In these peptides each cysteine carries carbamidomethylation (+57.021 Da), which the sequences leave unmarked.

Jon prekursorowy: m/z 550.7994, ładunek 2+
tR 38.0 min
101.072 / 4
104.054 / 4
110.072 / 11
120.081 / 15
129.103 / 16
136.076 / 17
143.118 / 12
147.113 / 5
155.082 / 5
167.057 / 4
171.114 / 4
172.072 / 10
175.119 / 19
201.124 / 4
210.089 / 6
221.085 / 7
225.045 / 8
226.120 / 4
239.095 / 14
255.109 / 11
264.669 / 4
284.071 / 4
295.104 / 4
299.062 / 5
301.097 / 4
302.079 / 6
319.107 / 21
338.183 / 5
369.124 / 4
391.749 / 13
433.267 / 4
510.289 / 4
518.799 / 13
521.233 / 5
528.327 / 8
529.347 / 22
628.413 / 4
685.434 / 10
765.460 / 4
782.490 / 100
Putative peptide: NGM[Oxidation]PGVGLLAR
ID confidence: high
Alternative assignments: -
Monoisotopic mass: 1099.5808 Da | Mass error: +3.1 ppm | Intensity explained: 62% | Bonds covered: 6 of 10 | Organism: Homo sapiens | Observed mass: 1099.584 Da
Fragment assignments: 175.119: y1; 529.347: y5; 628.413: y6; 685.434: y7; 782.490: y8; 391.749: y8++; 172.072: b2; 319.107: b3; 765.460: y8-NH3; 255.109: b3-CH4SO; 301.097: b3-H2O; 302.079: b3-NH3; 518.799: parent-CH4SO++; 143.118: GL-CO internal; 155.082: PG internal; 171.114: GL internal; 104.054: imm. M

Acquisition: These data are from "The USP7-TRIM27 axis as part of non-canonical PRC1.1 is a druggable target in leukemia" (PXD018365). Origin (species): Homo sapiens. The study examines how the deubiquitinase USP7 and TRIM27 contribute to the non-canonical PRC1.1 Polycomb complex in leukemia cells. GFP-tagged Polycomb subunits or USP7 were pulled down from K562 nuclear extracts, and interactors were quantified label-free. Pull-downs compared USP7 inhibitor (P22077) treatment with DMSO vehicle. Recorded for this sample: strain: K562; genotype: expressing GFP-RING1B; treatment: vehicle (DMSO); extract: GFP-Trap pull-down. Digestion was done with trypsin. Spectra from Q Exactive, fragmentation method HCD.